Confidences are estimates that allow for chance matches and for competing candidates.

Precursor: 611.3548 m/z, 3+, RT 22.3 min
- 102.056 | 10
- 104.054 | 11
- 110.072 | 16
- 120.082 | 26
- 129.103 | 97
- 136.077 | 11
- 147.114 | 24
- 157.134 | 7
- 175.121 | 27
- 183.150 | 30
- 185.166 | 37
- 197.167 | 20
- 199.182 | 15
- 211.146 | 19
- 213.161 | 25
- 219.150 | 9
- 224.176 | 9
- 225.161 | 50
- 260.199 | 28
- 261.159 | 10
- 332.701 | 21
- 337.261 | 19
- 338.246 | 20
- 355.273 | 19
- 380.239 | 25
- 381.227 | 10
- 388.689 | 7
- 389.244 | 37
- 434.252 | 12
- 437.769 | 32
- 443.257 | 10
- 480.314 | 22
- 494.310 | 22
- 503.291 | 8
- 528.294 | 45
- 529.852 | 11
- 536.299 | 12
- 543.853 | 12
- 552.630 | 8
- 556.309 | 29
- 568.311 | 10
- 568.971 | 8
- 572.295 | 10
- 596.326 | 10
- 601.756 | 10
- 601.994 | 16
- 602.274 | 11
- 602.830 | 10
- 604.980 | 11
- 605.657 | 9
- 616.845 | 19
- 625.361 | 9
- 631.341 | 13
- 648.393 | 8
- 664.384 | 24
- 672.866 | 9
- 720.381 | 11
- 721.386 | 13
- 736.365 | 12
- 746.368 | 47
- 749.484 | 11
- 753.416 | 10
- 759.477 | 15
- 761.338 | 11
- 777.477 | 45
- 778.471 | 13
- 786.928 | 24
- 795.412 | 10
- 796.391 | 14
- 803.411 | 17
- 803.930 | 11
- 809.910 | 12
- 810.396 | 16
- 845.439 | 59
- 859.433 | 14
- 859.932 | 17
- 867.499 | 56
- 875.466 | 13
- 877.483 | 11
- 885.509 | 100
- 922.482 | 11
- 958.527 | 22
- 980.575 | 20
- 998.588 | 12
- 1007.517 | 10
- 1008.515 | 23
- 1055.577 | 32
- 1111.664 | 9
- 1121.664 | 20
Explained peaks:
ion	m/z
imm. E	102.056
imm. H	110.072
y1-H2O	129.103
y1	147.114
y2	260.199
b5 2+	332.701
b6-H2O 2+	380.239
b6 2+	389.244
b7 2+	437.769
b8 2+	494.310
y10 2+	528.294
b4	536.299
b9 2+	543.853
y6	631.341
b5	664.384
y7	746.368
a6	749.484
b6-H2O	759.477
b6	777.477
b14 2+	786.928
y8	845.439
y9	958.527
y10	1055.577
Candidate: HRIEKLPIVDAQGDLK
Confidence: secure
Chemical formula: C81H138N24O24
Calculated monoisotopic mass: 1831.0316 Da
Matched intensity: 38%
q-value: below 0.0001
From protein: Inosine-5'-monophosphate dehydrogenase (guaB, A0A8S0VY11)
Location: 177-192
Species: Acididesulfobacillus acetoxydans
Observed mass: 1831.043 Da

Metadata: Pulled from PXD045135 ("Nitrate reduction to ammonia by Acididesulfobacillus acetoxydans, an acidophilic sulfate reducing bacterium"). Taxon: Acididesulfobacillus acetoxydans. Acididesulfobacillus acetoxydans, an acidophilic sulfate reducer, was grown with nitrate or sulfate as electron acceptor to find enzymes of dissimilatory nitrate reduction to ammonium. Comparative proteomics of four biological replicates per condition was performed. Recorded for this sample: strain: DSM 29876; material: cells; medium: anoxic basal medium with glycerol and yeast extract; time: mid-exponential phase; treatment: nitrate as electron acceptor (20 mM nitrate). The proteins underwent trypsin digestion. Which instrument and fragmentation? Orbitrap Exploris 480 and HCD.